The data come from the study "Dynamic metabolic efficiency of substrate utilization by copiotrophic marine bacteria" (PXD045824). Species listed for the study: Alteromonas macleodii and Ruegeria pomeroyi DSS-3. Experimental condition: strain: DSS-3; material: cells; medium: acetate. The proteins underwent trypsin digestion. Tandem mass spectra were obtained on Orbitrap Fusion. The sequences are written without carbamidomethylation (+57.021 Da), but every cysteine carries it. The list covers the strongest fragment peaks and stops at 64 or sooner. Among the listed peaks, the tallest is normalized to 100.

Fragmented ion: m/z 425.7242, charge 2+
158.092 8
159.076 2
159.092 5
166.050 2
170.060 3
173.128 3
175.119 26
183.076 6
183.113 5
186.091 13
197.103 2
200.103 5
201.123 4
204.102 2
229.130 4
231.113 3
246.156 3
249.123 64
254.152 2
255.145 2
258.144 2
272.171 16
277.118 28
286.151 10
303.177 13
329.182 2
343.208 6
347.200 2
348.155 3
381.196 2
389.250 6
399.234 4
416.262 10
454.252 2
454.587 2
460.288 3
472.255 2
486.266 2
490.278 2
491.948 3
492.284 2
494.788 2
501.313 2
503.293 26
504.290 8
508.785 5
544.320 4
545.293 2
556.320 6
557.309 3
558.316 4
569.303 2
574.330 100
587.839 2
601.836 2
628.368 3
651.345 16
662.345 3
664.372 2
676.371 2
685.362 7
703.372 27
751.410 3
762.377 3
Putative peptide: FEASLGAR
Match confidence: 99%
Other candidates: nothing close
Modified residues: none
Error: -0.7 ppm
Explained intensity: 70%
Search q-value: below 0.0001
Source protein: NOL1/NOP2/sun family protein (SPO2037, Q5LRT7)
Residues: 125-132
Measured neutral mass: 849.434 Da
Fragment annotation: 574.330 y6; 249.123 a2; 277.118 b2; 703.372 y7; 175.119 y1; 503.293 y5; 303.177 y3; 286.151 y3-NH3; 416.262 y4; 158.092 y1-NH3; 685.362 y7-H2O; 556.320 y6-H2O; 183.113 int. SL-H2O; 399.234 y4-NH3; 201.123 int. SL; 229.130 y2-NH3; 557.309 y6-NH3; 246.156 y2; 348.155 b3; 173.128 int. SL-CO; 486.266 y5-NH3; 329.182 int. ASLG; 159.076 int. AS; 258.144 int. SLG